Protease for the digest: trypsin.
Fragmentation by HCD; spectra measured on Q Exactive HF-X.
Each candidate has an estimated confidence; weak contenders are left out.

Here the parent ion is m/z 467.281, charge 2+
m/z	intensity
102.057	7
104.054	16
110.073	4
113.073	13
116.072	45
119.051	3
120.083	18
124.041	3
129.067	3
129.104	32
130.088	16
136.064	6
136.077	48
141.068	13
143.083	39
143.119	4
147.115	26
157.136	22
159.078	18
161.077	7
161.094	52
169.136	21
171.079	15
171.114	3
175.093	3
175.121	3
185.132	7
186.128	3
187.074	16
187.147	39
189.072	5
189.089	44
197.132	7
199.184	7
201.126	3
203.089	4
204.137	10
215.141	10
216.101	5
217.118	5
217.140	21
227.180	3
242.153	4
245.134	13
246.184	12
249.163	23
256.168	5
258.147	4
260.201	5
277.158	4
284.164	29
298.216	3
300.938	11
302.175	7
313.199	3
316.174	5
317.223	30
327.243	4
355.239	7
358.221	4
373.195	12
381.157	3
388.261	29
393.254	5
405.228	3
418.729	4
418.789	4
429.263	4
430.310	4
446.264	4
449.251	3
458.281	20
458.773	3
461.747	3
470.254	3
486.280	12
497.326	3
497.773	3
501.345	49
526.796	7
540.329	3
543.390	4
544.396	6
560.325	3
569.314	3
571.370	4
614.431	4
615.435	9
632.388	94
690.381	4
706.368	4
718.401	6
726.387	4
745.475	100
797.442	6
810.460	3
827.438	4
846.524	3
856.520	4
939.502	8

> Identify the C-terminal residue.
Lysine, symbol K.

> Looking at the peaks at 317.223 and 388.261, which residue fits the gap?
Peak-to-peak difference 71.038; matches alanine (A), residue mass 71.037.

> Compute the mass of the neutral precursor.
First m/z − 1.00728, then × 2: 932.547 Da.

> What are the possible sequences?
- STLMLAGIK (confidence 0.99)

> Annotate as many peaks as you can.
745.475 (y7); 632.388 (y6); 161.094 (a2); 501.345 (y5); 189.089 (b2); 187.147 (int TL-CO); 129.104 (y1-H2O); 317.223 (y3); 284.164 (b3-H2O); 388.261 (y4); 147.115 (y1); 157.136 (int LA-CO); 217.140 (int LM-CO); 458.281 (precursor-H2O++); 104.054 (M immonium); 130.088 (y1-NH3); 171.079 (b2-H2O); 245.134 (int LM); 373.195 (int MLAG); 215.141 (int TL); 302.175 (b3); 185.132 (int LA); 197.132 (int TL-H2O); 355.239 (int LAGI); 260.201 (y2); 316.174 (int MLA); 143.119 (int GI-CO); 242.153 (int LAG); 358.221 (int LML); 846.524 (y8); 171.114 (int GI); 129.067 (int AG); 458.773 (precursor-NH3++)

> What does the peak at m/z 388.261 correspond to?
The ion y4 gives the peak at m/z 388.261; it corresponds to the last 4 residues (AGIK), charge 1+.